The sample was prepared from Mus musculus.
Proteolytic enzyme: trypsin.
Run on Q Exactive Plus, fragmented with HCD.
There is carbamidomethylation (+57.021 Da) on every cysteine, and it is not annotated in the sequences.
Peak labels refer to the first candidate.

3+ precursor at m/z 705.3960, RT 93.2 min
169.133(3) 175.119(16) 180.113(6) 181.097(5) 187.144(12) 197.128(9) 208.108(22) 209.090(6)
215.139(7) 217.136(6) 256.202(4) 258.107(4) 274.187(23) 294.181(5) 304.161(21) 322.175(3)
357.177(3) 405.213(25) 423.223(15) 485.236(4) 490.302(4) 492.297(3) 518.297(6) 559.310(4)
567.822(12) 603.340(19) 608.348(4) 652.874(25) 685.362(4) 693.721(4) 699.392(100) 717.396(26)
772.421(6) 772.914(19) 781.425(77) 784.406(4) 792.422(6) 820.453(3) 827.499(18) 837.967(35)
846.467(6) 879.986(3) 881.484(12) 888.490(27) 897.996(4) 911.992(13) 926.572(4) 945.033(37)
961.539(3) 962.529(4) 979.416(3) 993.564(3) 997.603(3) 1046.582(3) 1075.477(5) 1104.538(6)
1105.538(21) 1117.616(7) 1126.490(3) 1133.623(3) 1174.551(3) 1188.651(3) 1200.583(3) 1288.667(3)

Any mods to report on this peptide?
The answer is no.

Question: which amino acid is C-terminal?
The residue is arginine (R).

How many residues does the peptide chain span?
Residue count: 19.

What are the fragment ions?
- 175.119: y1 +R
- 274.187: y2 +V
- 685.362: y6
- 881.484: y8 +PV
- 567.822: y10(2+) +PR
- 603.340: y11(2+) +A
- 652.874: y12(2+) +V
- 717.396: y13(2+) +E
- 781.425: y14(2+) +Q
- 837.967: y15(2+) +I
- 888.490: y16(2+) +T
- 945.033: y17(2+) +L
- 993.564: y18(2+) +P
- 1117.616: y10-NH3
- 559.310: y10-NH3(2+)
- 1188.651: y11-NH3
- 772.421: y14-H2O(2+)
- 772.914: y14-NH3(2+)
- 879.986: y16-NH3(2+)
- 208.108: b2-H2O
- 209.090: b2-NH3
- 322.175: b3-NH3
- 423.223: b4-NH3
- 792.422: b7-H2O
- 962.529: b9-H2O
- 608.348: b11-H2O(2+)
- 911.992: b17-H2O(2+)
- 699.392: precursor-H2O(3+)
- 169.133: int PV-CO
- 187.144: int LT-CO
- 197.128: int PV
- 215.139: int LT
- 258.107: int QE
- 357.177: int QEV

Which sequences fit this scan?
QPLTIQEVAPRPVGPQEVR
Confidence: firm